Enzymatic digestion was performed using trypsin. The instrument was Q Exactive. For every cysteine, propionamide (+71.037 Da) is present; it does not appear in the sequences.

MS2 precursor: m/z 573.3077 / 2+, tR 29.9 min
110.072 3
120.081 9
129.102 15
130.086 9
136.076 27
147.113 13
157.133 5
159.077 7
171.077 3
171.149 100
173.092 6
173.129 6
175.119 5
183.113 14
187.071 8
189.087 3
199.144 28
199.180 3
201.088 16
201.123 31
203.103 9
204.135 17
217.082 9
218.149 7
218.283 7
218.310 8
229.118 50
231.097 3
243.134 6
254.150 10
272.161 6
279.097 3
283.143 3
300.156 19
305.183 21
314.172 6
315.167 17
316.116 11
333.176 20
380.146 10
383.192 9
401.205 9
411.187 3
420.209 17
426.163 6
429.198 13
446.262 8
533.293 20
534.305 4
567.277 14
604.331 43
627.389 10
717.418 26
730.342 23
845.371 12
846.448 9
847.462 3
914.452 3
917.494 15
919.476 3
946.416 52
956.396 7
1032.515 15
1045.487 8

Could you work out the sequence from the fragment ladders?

Precursor neutral mass is 1144.601 Da (m/z 573.3077, charge state 2+).

Take water plus a proton (19.018) as the start and read the y series from the C-terminus:
y1 147.113: +128.095 = K
y2 204.135: +57.022 = G
y3 333.176: +129.041 = E
y4 446.262: +113.086 = L/I
y5 533.293: +87.031 = S
y6 604.331: +71.038 = A
y7 717.418: +113.087 = L/I
y9 917.494: +200.076 = a gap consistent with A + E
y10 1032.515: +115.021 = D
What remains between the final y ion and the whole peptide (MH+)? 113.09 = L/I

The b series is read from the N-terminus and starts from a proton (1.007):
b2 229.118: +228.111 = a gap consistent with D + L/I, or E + V, or M + P
b3 300.156: +71.038 = A
b4 429.198: +129.042 = E

LDAEIASIEGK, calculated mass 1144.598 Da, is the peptide that was matched. These steps cannot tell L from I.

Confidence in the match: 0.99
Fragment annotation: 147.113 = y1, 204.135 = y2, 333.176 = y3, 446.262 = y4, 533.293 = y5, 604.331 = y6, 717.418 = y7, 917.494 = y9, 1032.515 = y10, 229.118 = b2, 300.156 = b3, 429.198 = b4, 129.102 = y1-H2O, 130.086 = y1-NH3, 315.167 = y3-H2O, 411.187 = b4-H2O, 201.123 = a2, 272.161 = a3, 401.205 = a4, 314.172 = internal AEI, 316.116 = internal DAE